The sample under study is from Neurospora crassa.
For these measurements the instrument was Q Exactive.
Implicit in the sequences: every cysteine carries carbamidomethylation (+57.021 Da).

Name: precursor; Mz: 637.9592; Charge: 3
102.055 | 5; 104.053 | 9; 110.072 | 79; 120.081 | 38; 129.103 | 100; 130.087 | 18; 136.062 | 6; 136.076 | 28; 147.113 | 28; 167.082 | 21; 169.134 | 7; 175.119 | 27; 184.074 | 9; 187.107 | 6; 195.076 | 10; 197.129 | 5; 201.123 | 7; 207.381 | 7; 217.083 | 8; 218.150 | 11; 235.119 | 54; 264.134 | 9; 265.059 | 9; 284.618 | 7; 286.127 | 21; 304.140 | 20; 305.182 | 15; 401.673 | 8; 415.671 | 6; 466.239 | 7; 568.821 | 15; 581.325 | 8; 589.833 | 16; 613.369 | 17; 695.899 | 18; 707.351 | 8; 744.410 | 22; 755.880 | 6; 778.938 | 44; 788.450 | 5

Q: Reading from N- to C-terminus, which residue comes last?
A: Lysine, K.

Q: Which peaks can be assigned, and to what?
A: [(147.113, "y1"), (218.150, "y2"), (305.182, "y3"), (581.325, "y5"), (707.351, "y12(2+)"), (755.880, "y13(2+)"), (235.119, "b2"), (415.671, "b7(2+)"), (129.103, "y1-18"), (130.087, "y1-17"), (201.123, "y2-17"), (304.140, "b3-98"), (104.053, "imm(M)"), (110.072, "imm(H)"), (136.076, "imm(Y)")]

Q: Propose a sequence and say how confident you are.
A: HPS[+79.9663]PPPHMQQNYLSAK
Estimated probability: 99%
Other possibilities: none

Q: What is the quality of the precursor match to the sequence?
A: The computed m/z is 637.9572; the error is therefore +3.1 ppm.

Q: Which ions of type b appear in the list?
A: b2 and b7.

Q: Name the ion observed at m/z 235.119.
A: m/z 235.119 is due to b2, that is, the first 2 residues (HP), charge 1+.